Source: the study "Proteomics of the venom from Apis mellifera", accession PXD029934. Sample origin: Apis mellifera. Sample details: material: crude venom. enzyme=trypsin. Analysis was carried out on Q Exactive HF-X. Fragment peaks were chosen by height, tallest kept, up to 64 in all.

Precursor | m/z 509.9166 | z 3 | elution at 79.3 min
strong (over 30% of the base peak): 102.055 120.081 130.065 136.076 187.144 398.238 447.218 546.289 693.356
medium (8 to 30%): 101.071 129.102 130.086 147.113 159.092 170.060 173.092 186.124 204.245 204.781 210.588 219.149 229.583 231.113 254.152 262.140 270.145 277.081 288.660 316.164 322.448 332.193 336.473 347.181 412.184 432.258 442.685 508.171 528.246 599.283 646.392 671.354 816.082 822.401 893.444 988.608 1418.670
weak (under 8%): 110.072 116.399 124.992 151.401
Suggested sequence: EGLYTAAEFVDNAK
Chance of being right: 0.99
Elemental formula: C68H102N16O24; Calculated mass: 1526.7253 Da; Error: +1.8 ppm; Cleavages seen: 7 of 13; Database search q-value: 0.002; From protein: Venom carboxylesterase-6 (B2D0J5); Order not fixed by the main ion series: E1-A6, N12-A13
What each peak is: 102.055 a1 | 120.081 imm F | 129.102 y1-H2O | 130.086 y1-NH3 | 136.076 imm Y | 147.113 y1 | 173.092 int(TA) | 332.193 y3 | 347.181 y6^2+ | 447.218 y4 | 546.289 y5 | 693.356 y6 | 822.401 y7 | 893.444 y8